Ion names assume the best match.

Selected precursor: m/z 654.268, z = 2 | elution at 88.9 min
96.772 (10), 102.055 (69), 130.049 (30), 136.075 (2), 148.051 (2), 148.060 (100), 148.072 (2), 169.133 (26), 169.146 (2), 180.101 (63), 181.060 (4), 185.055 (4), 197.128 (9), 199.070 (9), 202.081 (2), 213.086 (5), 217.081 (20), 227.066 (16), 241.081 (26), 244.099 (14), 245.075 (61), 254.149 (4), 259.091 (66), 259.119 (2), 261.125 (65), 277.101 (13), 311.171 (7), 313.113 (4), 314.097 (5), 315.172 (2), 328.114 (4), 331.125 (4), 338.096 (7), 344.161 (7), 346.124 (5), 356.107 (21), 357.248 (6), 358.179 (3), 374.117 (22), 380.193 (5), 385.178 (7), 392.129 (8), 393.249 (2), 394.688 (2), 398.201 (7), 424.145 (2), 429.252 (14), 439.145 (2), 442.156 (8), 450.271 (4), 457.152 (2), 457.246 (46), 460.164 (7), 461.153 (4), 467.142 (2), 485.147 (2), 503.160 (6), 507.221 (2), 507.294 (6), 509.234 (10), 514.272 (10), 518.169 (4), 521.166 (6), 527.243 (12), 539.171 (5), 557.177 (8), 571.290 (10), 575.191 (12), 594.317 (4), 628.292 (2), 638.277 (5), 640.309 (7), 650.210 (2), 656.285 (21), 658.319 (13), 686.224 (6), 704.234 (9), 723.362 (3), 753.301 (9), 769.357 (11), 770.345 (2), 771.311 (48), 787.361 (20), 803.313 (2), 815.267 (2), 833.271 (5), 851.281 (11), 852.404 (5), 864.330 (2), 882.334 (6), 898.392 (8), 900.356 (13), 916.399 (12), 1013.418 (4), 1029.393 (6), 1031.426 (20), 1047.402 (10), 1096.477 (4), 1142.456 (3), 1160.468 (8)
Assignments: y1 +E = 148.060, y2 +E = 277.101, y3 +D = 392.129, y4 +E = 521.166, y5 +E = 650.210, y8 +GGS = 851.281, y10 +PV = 1047.402, b2 +LM(+15.99) = 261.125, b3 +P = 358.179, b4 +V = 457.246, b5 +G = 514.272, b6 +G = 571.290, b7 +S = 658.319, b8 +E = 787.361, b9 +E = 916.399, b10 +D = 1031.426, b11 +E = 1160.468, y1-H2O = 130.049, y2-H2O = 259.091, y3-H2O = 374.117, y4-H2O = 503.160, y8-H2O = 833.271, y10-H2O = 1029.393, b2-CH4SO = 197.128, b4-CH4SO = 393.249, b5-CH4SO = 450.271, b7-CH4SO = 594.317, b7-H2O = 640.309, b8-CH4SO = 723.362, b8-H2O = 769.357, b9-CH4SO = 852.404, b9-H2O = 898.392, b10-H2O = 1013.418, b11-CH4SO = 1096.477, b11-H2O = 1142.456, a4 = 429.252, internal SE-H2O = 199.070, internal GGS = 202.081, internal SE = 217.081, internal ED-H2O = 227.066, internal ED = 245.075, internal PVG = 254.149, internal PVGG = 311.171, internal SEE-H2O = 328.114, internal GGSE = 331.125, internal M(+15.99)PV = 344.161, internal SEE = 346.124, internal PVGGS = 398.201, internal PVGGSE = 527.243, Imm-E = 102.055
Top candidate: LM(+15.99)PVGGSEEDEE
How sure: firm, 99%
Chemical formula: C52H82N12O25S
Intensity explained: 65%
Measured neutral mass: 1306.521 Da

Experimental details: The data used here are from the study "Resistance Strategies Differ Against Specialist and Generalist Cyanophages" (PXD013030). Digestion enzyme: trypsin. Tandem mass spectra were obtained on Q Exactive by means of HCD fragmentation.